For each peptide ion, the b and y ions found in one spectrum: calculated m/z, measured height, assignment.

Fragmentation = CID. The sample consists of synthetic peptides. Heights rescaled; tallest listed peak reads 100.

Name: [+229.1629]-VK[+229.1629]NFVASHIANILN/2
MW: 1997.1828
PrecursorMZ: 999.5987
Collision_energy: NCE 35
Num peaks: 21
602.876 5 b7(2+)
657.393 10 y6
671.406 28 b8(2+)
686.497 2 b2
727.948 34 b9(2+)
763.466 27 b10(2+)
794.452 3 y7
800.539 3 b3
820.488 63 b11(2+)
835.483 3 y13(2+)
877.030 100 b12(2+)
881.484 3 y8
933.572 66 b13(2+)
947.608 5 b4
952.521 3 y9
1046.676 7 b5
1117.713 9 b6
1204.745 6 b7
1341.804 4 b8
1454.888 3 b9
1525.926 1 b10

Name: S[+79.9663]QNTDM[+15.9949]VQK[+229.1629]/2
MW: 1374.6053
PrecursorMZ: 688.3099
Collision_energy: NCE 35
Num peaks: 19
296.064 6 b2
375.723 9 y4(2+)
376.276 100 y1
410.107 9 b3
433.236 3 y5(2+)
483.760 5 y6(2+)
504.334 65 y2
511.155 21 b4
540.781 40 y7(2+)
603.403 37 y3
604.811 31 y8(2+)
626.182 50 b5
750.438 19 y4
773.217 6 b6
865.465 25 y5
872.286 11 b7
966.513 17 y6
1000.344 20 b8
1080.556 6 y7

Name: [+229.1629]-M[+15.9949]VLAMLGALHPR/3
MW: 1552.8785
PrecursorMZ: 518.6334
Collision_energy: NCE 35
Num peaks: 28
175.119 5 y1
205.119 3 y3(2+)
261.661 4 y4(2+)
272.172 22 y2
297.180 4 y5(2+)
325.690 14 y6(2+)
377.206 8 b1
382.232 23 y7(2+)
409.231 36 y3
447.753 6 y8(2+)
476.274 24 b2
483.271 53 y9(2+)
522.315 6 y4
539.813 3 y10(2+)
589.358 10 b3
593.352 18 y5
641.864 36 b10(2+)
650.373 94 y6
660.395 100 b4
690.391 3 b11(2+)
763.457 17 y7
791.436 54 b5
894.498 3 y8
904.520 4 b6
961.541 4 b7
965.535 3 y9
1032.578 5 b8
1145.662 4 b9

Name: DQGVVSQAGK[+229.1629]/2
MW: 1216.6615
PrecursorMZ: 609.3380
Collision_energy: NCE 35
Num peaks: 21
244.093 12 b2
301.114 17 b3
360.216 3 y5(2+)
376.276 40 y1
400.183 37 b4
409.750 6 y6(2+)
433.297 76 y2
459.285 6 y7(2+)
487.795 20 y8(2+)
499.251 44 b5
504.334 65 y3
551.825 19 y9(2+)
586.283 21 b6
632.393 22 y4
714.342 26 b7
719.425 97 y5
785.379 49 b8
818.493 100 y6
842.400 17 b9
917.562 3 y7
974.583 9 y8